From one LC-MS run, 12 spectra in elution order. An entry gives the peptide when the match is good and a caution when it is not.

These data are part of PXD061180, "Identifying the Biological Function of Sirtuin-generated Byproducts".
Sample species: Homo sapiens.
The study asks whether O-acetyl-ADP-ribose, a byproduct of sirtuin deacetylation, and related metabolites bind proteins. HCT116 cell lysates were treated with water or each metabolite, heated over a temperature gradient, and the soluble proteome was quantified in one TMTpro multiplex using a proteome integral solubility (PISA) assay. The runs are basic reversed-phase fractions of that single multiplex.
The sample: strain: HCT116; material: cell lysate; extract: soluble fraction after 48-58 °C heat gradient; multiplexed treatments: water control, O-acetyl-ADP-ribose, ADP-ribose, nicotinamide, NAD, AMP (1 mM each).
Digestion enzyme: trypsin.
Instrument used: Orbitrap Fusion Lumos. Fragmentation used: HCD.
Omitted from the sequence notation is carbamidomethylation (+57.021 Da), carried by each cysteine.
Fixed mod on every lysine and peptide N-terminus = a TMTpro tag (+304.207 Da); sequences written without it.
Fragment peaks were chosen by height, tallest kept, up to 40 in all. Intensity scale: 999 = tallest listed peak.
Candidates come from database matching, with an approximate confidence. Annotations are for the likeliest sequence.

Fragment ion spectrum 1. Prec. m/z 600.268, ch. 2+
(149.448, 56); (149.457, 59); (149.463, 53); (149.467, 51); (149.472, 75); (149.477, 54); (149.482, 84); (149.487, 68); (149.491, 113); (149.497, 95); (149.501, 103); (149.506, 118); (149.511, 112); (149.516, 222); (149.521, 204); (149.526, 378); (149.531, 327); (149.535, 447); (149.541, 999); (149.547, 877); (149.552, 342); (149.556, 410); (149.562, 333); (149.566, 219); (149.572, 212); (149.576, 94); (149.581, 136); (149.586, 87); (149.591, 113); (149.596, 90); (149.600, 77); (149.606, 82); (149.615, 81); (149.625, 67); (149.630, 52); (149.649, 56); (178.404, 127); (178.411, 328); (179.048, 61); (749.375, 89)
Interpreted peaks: 179.048 [y1] | 749.375 [b4]
Peptide call: NTNDANSC [0.30]

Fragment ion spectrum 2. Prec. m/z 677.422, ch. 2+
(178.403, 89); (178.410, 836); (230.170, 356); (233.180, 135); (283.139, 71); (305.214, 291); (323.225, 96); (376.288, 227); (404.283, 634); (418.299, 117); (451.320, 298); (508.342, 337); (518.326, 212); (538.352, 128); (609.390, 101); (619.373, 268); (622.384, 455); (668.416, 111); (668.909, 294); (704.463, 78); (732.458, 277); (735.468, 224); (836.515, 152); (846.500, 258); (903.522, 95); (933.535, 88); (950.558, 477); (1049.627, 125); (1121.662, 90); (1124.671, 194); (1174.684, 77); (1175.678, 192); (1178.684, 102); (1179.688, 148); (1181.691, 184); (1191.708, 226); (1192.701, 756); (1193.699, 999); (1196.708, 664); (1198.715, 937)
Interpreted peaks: 451.320 [y1] | 508.342 [y2] | 622.384 [y3] | 735.468 [y4] | 836.515 [y5] | 950.558 [y6] | 404.283 [b1] | 518.326 [b2] | 619.373 [b3] | 732.458 [b4] | 846.500 [b5] | 903.522 [b6] | 933.535 [y6-NH3] | 376.288 [a1] | 704.463 [a4] | 668.416 [p-H2O^2] | 668.909 [p-NH3^2] | 305.214 [intact tag]
Peptide call: VNTLNGK [0.99]
Modified residues: only the fixed ones

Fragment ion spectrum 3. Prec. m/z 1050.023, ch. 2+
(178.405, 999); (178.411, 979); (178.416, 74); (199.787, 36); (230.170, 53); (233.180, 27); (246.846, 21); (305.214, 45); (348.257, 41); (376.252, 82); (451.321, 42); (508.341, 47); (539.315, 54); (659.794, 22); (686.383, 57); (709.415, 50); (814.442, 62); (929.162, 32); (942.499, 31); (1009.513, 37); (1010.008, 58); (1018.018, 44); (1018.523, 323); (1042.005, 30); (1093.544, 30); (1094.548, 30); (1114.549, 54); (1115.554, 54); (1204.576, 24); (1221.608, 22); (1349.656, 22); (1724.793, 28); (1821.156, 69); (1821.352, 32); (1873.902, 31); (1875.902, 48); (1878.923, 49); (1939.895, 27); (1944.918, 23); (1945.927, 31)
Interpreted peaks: 451.321 [y1] | 508.341 [y2] | 709.415 [y4] | 376.252 [b1] | 539.315 [b2] | 686.383 [b3] | 814.442 [b4] | 942.499 [b5] | 1114.549 [b7] | 1093.544 [y8-CH4SO] | 1221.608 [y9-CH4SO] | 1349.656 [y10-CH4SO] | 348.257 [a1] | 1018.018 [p-CH4SO^2] | 305.214 [intact tag] | 1094.548 [y8-CH4SO 13C] | 1115.554 [b7 13C]
Peptide call: AYFQQGDM(ox)ESNGK [0.90]
Modified residues: oxidation on M8

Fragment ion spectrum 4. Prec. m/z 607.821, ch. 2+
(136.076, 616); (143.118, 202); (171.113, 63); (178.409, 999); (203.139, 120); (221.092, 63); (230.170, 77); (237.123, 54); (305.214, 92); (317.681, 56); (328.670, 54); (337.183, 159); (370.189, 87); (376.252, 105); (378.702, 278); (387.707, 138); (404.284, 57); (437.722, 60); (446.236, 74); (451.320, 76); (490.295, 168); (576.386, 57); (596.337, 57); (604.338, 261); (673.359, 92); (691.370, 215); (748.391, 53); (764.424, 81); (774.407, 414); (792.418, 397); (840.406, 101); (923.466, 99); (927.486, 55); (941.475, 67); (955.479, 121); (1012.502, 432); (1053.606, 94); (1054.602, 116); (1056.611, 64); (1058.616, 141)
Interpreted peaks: 203.139 [y2] | 376.252 [b1] | 490.295 [b2] | 604.338 [b3] | 691.370 [b4] | 792.418 [b5] | 955.479 [b6] | 1012.502 [b7] | 673.359 [b4-H2O] | 774.407 [b5-H2O] | 764.424 [a5] | 927.486 [a6] | 143.118 [internal GL-CO] | 171.113 [internal GL] | 221.092 [internal YG] | 136.076 [imm Y] | 305.214 [intact tag]
Peptide call: ANNSTYGLA [0.99]
Modified residues: only the fixed ones

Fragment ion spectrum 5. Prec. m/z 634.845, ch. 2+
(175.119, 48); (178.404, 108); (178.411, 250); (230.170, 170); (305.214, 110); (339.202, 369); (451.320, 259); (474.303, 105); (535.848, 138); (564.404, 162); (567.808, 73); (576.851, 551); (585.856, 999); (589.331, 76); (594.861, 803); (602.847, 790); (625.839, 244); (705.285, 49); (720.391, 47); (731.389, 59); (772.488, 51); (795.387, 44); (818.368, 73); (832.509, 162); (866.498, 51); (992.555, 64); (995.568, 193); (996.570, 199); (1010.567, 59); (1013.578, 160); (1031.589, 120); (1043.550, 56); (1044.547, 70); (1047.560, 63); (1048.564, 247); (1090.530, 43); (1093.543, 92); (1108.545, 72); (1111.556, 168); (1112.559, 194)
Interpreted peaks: 175.119 [y1] | 474.303 [y4] | 589.331 [y5] | 795.387 [b4] | 731.389 [b4-CH4SO] | 602.847 [p-CH4SO^2] | 625.839 [p-H2O^2] | 305.214 [intact tag]
Peptide call: M(ox)LDDIVSR [0.45]

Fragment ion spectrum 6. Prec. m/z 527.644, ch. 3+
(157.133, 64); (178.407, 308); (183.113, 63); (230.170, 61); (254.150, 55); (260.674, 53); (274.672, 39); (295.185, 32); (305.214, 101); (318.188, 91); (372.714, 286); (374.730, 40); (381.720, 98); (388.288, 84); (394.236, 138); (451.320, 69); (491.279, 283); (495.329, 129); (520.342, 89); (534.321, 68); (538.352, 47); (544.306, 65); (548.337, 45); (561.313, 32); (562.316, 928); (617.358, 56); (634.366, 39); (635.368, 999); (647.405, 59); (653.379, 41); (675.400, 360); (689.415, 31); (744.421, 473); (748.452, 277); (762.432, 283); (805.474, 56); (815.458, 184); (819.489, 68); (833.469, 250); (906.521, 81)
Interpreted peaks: 451.320 [y1] | 538.352 [y2] | 635.368 [y3] | 318.188 [y3^2] | 748.452 [y4] | 374.730 [y4^2] | 819.489 [y5] | 906.521 [y6] | 491.279 [b2] | 562.316 [b3] | 675.400 [b4] | 762.432 [b5] | 833.469 [b6] | 520.342 [y2-H2O] | 260.674 [y2-H2O^2] | 617.358 [y3-H2O] | 544.306 [b3-H2O] | 744.421 [b5-H2O] | 815.458 [b6-H2O] | 534.321 [a3] | 647.405 [a4] | 805.474 [a6] | 305.214 [intact tag]
Peptide call: GEALSALD(-h2o)SK [0.75] or GEALSALDS(-h2o)K [0.15]

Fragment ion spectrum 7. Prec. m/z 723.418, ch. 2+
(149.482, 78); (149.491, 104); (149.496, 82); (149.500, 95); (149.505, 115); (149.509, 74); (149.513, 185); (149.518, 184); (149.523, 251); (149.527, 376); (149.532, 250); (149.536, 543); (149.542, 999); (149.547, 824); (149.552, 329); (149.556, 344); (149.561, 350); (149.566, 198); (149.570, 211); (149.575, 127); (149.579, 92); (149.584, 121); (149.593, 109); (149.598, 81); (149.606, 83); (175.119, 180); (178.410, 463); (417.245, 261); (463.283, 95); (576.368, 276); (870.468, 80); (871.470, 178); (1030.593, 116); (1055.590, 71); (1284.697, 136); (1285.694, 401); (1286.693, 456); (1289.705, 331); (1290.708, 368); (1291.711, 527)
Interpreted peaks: 175.119 [y1] | 417.245 [y3] | 870.468 [y7] | 463.283 [b2] | 576.368 [b3]
Peptide call: SALPQLDIER [0.50]

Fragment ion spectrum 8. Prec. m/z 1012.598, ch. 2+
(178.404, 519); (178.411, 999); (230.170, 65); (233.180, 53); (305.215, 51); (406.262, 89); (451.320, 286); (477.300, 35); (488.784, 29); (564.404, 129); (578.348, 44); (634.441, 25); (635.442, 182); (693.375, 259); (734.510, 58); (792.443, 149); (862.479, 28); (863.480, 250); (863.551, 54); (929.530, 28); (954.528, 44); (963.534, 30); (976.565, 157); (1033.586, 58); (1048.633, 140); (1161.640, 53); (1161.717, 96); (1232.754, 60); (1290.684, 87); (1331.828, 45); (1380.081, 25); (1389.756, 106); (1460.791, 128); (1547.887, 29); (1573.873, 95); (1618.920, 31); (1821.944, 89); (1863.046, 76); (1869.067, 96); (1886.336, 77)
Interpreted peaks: 451.320 [y1] | 564.404 [y2] | 635.442 [y3] | 734.510 [y4] | 863.551 [y5] | 1048.633 [y7] | 1161.717 [y8] | 1232.754 [y9] | 1331.828 [y10] | 1547.887 [y12] | 406.262 [b1] | 477.300 [b2] | 578.348 [b3] | 693.375 [b4] | 792.443 [b5] | 863.480 [b6] | 976.565 [b7] | 1033.586 [b8] | 1161.640 [b9] | 1290.684 [b10] | 1389.756 [b11] | 1460.791 [b12] | 1573.873 [b13] | 305.215 [intact tag]
Peptide call: TATDVALGQEVAIK [0.99]
Modified residues: only the fixed ones

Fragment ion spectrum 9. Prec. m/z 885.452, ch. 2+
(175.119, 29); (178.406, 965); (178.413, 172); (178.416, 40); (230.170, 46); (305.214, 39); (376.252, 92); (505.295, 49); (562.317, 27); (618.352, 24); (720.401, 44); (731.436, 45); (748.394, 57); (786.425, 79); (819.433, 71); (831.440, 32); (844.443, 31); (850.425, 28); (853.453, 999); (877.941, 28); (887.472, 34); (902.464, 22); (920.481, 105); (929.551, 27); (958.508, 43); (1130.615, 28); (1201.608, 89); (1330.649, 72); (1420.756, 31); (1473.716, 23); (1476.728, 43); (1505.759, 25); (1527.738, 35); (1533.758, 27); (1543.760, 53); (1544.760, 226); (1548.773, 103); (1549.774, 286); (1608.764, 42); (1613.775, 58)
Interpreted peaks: 175.119 [y1] | 850.425 [y7] | 376.252 [b1] | 505.295 [b2] | 562.317 [b3] | 748.394 [b4] | 819.433 [b5] | 920.481 [b6] | 1130.615 [b8] | 786.425 [y7-CH4SO] | 887.472 [y8-CH4SO] | 958.508 [y9-CH4SO] | 1201.608 [y11-CH4SO] | 1330.649 [y12-CH4SO] | 902.464 [b6-H2O] | 720.401 [a4] | 853.453 [p-CH4SO^2] | 305.214 [intact tag]
Peptide call: AEGWATPLNGFM(ox)R [0.90]
Modified residues: oxidation on M12

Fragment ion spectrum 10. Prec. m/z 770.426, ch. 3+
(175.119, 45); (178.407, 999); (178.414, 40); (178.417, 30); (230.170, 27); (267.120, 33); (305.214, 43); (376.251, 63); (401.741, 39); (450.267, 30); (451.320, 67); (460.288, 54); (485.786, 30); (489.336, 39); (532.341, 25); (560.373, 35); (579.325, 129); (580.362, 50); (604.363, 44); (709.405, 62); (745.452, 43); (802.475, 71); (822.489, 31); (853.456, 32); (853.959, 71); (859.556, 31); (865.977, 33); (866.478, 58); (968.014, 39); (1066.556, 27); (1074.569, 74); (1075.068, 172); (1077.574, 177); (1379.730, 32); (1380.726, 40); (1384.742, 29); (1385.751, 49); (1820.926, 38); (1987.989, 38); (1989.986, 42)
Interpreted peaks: 451.320 [y1] | 580.362 [y2] | 709.405 [y3] | 822.489 [y4] | 1820.926 [y15] | 376.251 [b1] | 489.336 [b2] | 560.373 [b3] | 745.452 [b5] | 802.475 [b6] | 305.214 [intact tag]
Peptide call: ALAGQGPAAGLEM(ox)LEEK [0.99]
Modified residues: oxidation on M13

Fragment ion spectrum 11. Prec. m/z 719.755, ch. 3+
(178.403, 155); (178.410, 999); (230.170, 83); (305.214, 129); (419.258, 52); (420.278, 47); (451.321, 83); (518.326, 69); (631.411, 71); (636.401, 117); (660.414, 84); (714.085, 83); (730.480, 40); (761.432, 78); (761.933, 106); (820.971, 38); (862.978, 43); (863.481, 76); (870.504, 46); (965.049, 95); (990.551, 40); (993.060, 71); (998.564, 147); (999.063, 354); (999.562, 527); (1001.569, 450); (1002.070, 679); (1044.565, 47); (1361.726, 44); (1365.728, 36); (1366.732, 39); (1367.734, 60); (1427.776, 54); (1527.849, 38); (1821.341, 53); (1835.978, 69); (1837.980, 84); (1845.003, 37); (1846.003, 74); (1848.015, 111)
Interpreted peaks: 451.321 [y1] | 636.401 [y3] | 1044.565 [y7] | 1427.776 [y11] | 419.258 [b1] | 518.326 [b2] | 631.411 [b3] | 730.480 [b4] | 714.085 [p-NH3^3] | 305.214 [intact tag]
Peptide call: NVIVNGLVLASDGQK with a sodium ion in place of a proton (+21.982 Da) (unlocalised) [0.40]

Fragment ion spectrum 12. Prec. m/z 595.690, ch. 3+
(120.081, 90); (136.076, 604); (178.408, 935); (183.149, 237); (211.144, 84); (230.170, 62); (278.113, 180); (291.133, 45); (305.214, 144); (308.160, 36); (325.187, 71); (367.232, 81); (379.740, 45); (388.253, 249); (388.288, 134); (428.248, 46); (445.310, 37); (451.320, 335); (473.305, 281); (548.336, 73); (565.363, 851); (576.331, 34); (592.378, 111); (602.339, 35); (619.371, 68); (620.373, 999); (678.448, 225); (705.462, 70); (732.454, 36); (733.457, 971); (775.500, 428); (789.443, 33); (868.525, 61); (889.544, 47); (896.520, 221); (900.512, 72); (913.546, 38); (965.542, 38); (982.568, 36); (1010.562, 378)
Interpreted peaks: 451.320 [y1] | 565.363 [y2] | 678.448 [y3] | 775.500 [y4] | 388.253 [y4^2] | 889.544 [y5] | 473.305 [b2] | 620.373 [b3] | 733.457 [b4] | 896.520 [b5] | 1010.562 [b6] | 548.336 [y2-NH3] | 379.740 [y4-NH3^2] | 445.310 [a2] | 592.378 [a3] | 705.462 [a4] | 868.525 [a5] | 982.568 [a6] | 183.149 [internal PL-CO] | 211.144 [internal PL] | 278.113 [internal YN] | 325.187 [internal NPL] | 120.081 [imm F] | 136.076 [imm Y] | 305.214 [intact tag]
Peptide call: PAFLYNPLNK [0.99]
Modified residues: only the fixed ones